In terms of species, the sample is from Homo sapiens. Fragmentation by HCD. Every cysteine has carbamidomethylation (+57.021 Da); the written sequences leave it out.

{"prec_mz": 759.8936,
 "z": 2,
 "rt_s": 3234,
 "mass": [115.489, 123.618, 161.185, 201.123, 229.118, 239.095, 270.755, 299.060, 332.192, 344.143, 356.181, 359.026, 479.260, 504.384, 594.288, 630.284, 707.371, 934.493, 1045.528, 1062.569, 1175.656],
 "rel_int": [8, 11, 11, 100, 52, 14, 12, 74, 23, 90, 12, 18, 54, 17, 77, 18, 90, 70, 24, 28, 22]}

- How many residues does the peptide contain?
  13 residues long.

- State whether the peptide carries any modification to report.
  No reportable modification.

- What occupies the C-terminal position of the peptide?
  Lysine, i.e. K.

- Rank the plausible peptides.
  DLDLQNLIDFGQK 0.99

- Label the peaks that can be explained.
  201.123 is a2; 229.118 is b2; 332.192 is y3; 344.143 is b3; 479.260 is y4; 594.288 is y5; 707.371 is y6; 934.493 is y8; 1045.528 is y9-NH3